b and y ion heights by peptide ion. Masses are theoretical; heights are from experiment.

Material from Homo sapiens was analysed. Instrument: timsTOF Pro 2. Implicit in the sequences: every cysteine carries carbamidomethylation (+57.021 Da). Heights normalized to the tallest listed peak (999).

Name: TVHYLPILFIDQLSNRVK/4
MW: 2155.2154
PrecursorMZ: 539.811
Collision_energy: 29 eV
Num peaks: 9
501.25 722 b4+
603.36 722 y5+
610.34 999 y10++
614.33 461 b5+
666.89 860 y11++
716.44 676 y6+
824.47 730 b7+
937.55 169 b8+
959.53 645 y8+

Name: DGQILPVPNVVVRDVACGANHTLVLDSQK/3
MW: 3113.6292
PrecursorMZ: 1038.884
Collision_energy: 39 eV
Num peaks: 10
301.11 440 b3+
527.28 553 b5+
806.91 773 y15++
942.47 406 y17++
992.01 733 y18++
1038.04 67 b20++
1040.57 739 y9+
1041.54 999 y19++
1263.17 573 b24++
1294.68 606 y24++

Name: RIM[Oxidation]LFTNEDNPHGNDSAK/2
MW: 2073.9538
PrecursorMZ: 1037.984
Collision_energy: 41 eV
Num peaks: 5
218.15 999 y2+
591.27 452 y6+
825.38 408 y8+
939.43 495 y9+
1484.70 530 b12+

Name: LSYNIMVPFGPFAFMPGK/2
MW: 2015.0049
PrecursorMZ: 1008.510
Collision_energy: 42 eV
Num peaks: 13
301.19 222 y3+
432.23 165 y4+
478.23 347 b4+
579.30 240 y5+
591.31 208 b5+
650.33 168 y6+
722.35 376 b6+
821.42 369 b7+
951.48 244 y9+
1065.54 158 b9+
1195.60 999 y11+
1294.67 215 y12+
1425.71 322 y13+

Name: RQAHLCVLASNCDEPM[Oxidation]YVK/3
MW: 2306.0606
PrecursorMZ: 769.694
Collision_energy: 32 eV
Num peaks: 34
356.20 318 b3+
383.69 436 b6++
409.24 490 y3+
433.23 930 b7++
489.77 730 b8++
493.26 338 b4+
525.29 548 b9++
529.22 999 y8++
556.28 299 y4+
568.80 602 b10++
586.24 490 y9++
606.35 450 b5+
625.82 749 b11++
629.76 519 y10++
653.33 891 y5+
705.84 617 b12++
763.35 558 b13++
766.38 509 b6+
771.35 632 y13++
782.38 490 y6+
827.87 637 b14++
865.45 450 b7+
876.40 152 b15++
897.40 353 y7+
949.92 504 b16++
978.53 313 b8+
1049.57 206 b9+
1057.43 593 y8+
1136.60 274 b10+
1171.48 460 y9+
1258.51 245 y10+
1329.54 191 y11+
1442.63 401 y12+
1541.70 333 y13+

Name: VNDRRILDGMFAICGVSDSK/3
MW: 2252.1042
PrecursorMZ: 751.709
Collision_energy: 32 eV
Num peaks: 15
436.20 675 y4+
491.78 472 b8++
520.29 999 b9++
542.26 844 y10++
659.34 817 b11++
751.40 459 b13++
752.32 574 y7+
754.43 904 b6+
831.42 803 b14++
865.41 270 y8+
909.46 391 b16++
936.45 790 y9+
952.98 736 b17++
1010.49 614 b18++
1271.58 628 y12+

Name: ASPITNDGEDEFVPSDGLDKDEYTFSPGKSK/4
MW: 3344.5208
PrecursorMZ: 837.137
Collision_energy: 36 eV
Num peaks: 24
256.13 48 b3+
369.21 191 b4+
470.26 358 b5+
507.77 780 y9++
516.31 462 y5+
584.30 139 b6+
603.35 394 y6+
693.85 159 y12++
699.33 163 b7+
750.41 414 y7+
836.41 720 y15++
851.46 195 y8+
937.44 322 y17++
985.97 999 y18++
1035.50 307 y19++
1129.46 434 b11+
1166.51 482 b22++
1173.56 247 y21++
1258.59 127 y11+
1276.53 195 b12+
1375.60 243 b13+
1386.69 283 y12+
1438.64 231 y26++
1472.65 251 b14+

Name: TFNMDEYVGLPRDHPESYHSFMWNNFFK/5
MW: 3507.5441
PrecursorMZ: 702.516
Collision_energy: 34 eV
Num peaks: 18
221.13 530 y3++
278.15 438 y4++
294.18 403 y2+
493.73 566 y7++
609.23 331 b5+
669.34 999 y5+
738.28 331 b6+
760.84 46 y11++
838.38 749 b14++
855.41 301 y6+
917.41 714 y14++
951.43 540 b16++
986.46 423 y7+
1133.52 301 y8+
1170.03 275 y18++
1220.56 387 y9+
1304.61 392 y21++
1357.61 102 y10+